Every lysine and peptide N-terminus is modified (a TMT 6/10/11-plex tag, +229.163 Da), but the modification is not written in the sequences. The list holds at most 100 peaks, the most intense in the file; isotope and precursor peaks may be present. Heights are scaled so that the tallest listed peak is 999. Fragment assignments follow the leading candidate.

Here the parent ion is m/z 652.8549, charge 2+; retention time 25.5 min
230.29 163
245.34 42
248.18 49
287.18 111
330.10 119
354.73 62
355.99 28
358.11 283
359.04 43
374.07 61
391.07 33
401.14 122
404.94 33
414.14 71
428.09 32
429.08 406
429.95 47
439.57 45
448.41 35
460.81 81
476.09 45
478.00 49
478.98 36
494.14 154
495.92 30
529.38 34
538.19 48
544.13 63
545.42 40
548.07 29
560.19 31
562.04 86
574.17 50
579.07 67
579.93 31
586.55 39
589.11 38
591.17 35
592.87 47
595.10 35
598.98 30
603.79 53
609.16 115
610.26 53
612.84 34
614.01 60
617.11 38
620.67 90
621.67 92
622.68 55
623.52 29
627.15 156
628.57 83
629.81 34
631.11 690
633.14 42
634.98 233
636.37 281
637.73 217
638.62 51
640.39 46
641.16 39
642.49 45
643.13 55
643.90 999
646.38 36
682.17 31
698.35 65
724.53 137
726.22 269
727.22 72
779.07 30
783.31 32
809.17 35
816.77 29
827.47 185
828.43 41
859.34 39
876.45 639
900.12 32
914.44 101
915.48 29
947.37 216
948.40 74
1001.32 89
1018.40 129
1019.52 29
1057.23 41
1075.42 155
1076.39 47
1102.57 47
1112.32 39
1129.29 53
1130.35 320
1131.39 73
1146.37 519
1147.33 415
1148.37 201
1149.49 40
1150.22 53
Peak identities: 287.18 b1, 330.10 a2, 358.11 b2, 359.04 b2 iso1, 374.07 y3-NH3, 391.07 y3, 401.14 a3, 429.08 b3, 429.95 b3 iso1, 478.00 y4, 579.07 y5, 579.93 y5 iso1, 609.16 b5-H2O, 610.26 b5-H2O iso1, 627.15 b5, 643.90 precursor-H2O++, 726.22 b6, 727.22 b6 iso1, 827.47 b7, 828.43 b7 iso1, 859.34 y8-NH3, 876.45 y8, 914.44 b8, 915.48 b8 iso1, 947.37 y9, 948.40 y9 iso1, 1001.32 b9 or y10-NH3, 1018.40 y10, 1019.52 y10 iso1, 1130.35 b10, 1131.39 b10 iso1
Sequence: GAAPTVTSSER
How sure: firm
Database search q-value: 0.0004
Order taken from the database: P4-T5, S9-E10

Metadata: The sample derives from Homo sapiens. Sample details: strain: WM3918; material: melanoma cells; genotype: CRKL overexpression; extract: anti-V5 immunoprecipitation; multiplexed groups: V5-tagged CRKL bait (6 replicates) and untagged CRKL control (5 replicates). The enzyme used for digestion was trypsin. The mass spectrometer used was Orbitrap Fusion Lumos, with CID as the fragmentation method. Fragments were measured at unit resolution, so match them within 0.5 m/z.